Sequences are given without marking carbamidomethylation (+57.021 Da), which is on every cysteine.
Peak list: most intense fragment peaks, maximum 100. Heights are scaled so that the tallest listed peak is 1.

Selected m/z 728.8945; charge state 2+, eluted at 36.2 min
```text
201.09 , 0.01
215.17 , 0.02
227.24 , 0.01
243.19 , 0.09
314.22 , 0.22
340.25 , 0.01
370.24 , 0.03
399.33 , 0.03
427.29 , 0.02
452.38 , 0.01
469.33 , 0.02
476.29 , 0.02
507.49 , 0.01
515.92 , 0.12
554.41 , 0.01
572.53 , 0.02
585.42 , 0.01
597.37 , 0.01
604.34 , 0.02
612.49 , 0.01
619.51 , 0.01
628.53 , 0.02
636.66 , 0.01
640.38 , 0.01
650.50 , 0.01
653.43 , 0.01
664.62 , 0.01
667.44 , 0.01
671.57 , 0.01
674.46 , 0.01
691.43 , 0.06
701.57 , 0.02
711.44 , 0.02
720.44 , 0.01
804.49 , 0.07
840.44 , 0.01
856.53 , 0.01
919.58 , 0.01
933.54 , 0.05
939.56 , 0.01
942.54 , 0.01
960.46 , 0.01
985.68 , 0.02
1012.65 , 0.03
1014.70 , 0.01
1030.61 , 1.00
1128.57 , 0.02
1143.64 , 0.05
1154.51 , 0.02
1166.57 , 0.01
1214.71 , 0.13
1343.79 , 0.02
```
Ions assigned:
- a2, 215.17
- b2, 243.19
- b3, 314.22
- a4, 399.33
- b4, 427.29
- y9 2+, 515.92
- y5, 604.34
- b6, 653.43
- y6, 691.43
- y7, 804.49
- y8, 933.54
- y9-H2O, 1012.65
- y9, 1030.61
- y10, 1143.64
- y11, 1214.71
Assignment: IEALPELSQGMLR (0.99)
Modifications: none
Precursor mass error: -0.8 ppm
Cleavages seen: 7 of 12
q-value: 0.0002
Neutral mass: 1455.774 Da

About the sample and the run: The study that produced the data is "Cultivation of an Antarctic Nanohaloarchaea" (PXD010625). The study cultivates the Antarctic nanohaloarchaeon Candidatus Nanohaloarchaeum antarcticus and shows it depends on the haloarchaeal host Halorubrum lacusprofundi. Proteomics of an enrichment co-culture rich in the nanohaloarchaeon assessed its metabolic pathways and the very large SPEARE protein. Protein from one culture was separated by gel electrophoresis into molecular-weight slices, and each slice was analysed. The sample: run type: fraction series; organism: Candidatus Nanohaloarchaeum antarcticus with Halorubrum lacusprofundi (enrichment co-culture); material: cells (whole cell protein extract); extract: SDS-PAGE gel slice, in-gel trypsin digest; fraction: gel slice 95-175 kDa. Proteins were proteolysed with trypsin. The instrument was Orbitrap Fusion Lumos. MS2 resolution: low (0.5 m/z tolerance).